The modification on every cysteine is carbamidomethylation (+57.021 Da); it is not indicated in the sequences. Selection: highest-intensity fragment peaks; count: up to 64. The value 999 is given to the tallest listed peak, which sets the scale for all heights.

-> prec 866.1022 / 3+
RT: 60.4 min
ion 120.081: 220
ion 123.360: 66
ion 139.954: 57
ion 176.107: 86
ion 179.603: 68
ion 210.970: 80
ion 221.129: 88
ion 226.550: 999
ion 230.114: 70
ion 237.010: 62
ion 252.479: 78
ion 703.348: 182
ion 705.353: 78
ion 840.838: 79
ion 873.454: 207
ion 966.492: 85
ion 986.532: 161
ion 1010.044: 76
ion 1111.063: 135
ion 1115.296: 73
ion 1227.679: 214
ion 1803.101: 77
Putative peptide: FTQSNSVAYAYHGAIIGIGAGQQSR
P(correct): 90%
Calculated mass: 2595.2830 Da
Error: +0.7 ppm
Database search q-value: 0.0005
Protein match: MGS-like domain-containing protein (FOMPIDRAFT_1060110, S8ECN6)
Position in protein: 435-459
Observed mass: 2595.285 Da
Marked peaks:
ion	m/z
F immonium	120.08
a2+	221.13
y7+	703.35
y9+	873.45
y19++	966.49
y10+	986.53
y13+	1227.68

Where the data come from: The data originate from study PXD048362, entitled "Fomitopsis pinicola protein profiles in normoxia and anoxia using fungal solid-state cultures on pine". Sample: Fomitopsis pinicola. Proteolysis: trypsin. Acquisition instrument: Orbitrap Exploris 480.